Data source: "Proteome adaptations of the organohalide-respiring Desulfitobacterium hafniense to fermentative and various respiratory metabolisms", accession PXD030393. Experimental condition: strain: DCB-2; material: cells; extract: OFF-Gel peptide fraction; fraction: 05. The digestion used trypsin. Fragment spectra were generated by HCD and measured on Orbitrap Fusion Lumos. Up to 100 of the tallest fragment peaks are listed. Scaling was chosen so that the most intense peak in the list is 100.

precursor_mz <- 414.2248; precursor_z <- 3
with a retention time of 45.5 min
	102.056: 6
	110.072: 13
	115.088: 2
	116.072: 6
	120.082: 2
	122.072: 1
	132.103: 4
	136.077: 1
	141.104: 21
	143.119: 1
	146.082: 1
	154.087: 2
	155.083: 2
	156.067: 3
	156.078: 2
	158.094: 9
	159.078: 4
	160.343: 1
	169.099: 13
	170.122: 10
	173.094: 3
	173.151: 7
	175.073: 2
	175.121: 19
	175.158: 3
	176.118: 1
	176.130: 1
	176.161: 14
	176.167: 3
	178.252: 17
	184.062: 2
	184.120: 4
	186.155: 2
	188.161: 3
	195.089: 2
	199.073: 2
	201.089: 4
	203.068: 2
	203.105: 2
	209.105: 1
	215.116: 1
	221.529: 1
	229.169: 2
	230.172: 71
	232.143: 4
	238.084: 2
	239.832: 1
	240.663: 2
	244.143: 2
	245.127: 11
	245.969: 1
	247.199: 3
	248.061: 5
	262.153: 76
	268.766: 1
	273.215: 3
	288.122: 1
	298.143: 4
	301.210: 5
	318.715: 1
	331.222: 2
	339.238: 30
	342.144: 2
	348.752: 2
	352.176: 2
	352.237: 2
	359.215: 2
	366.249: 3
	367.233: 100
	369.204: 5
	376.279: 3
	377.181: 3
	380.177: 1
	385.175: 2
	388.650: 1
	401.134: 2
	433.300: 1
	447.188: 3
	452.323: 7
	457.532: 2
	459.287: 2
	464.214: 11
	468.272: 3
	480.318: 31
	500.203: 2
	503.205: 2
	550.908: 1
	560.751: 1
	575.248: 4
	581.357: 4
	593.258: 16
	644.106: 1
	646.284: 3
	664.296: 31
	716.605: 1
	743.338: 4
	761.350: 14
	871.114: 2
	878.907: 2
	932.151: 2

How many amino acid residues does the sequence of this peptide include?
9 residues long.

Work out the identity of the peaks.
[(102.056, "Imm-E"), (110.072, "Imm-H"), (141.104, "internal-PA-28"), (158.094, "y1-17"), (169.099, "internal-PA"), (173.094, "internal-AE-28"), (175.073, "internal-SD-28"), (175.121, "y1"), (184.120, "b1(2+)"), (201.089, "internal-AE"), (203.068, "internal-SD"), (230.172, "whole tag"), (240.663, "b2(2+)"), (244.143, "y2-18"), (245.127, "y2-17"), (262.153, "y2"), (288.122, "internal-AES"), (298.143, "internal-PAE"), (339.238, "a1"), (367.233, "b1"), (377.181, "y3"), (385.175, "internal-PAES"), (447.188, "y4-17"), (452.323, "a2"), (464.214, "y4"), (480.318, "b2"), (500.203, "internal-PAESD"), (575.248, "y5-18"), (593.258, "y5"), (646.284, "y6-18"), (664.296, "y6"), (743.338, "y7-18"), (761.350, "y7")]

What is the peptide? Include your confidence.
[+229.1629]-HIPAESDSR [99%]

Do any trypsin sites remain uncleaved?
Missed cleavages: none.

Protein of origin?
Endonuclease MutS2 (mutS2, B8G0M9), residues 358 to 366.

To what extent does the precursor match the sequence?
Referenced to the computed m/z of 414.2210, the error is +9.3 ppm.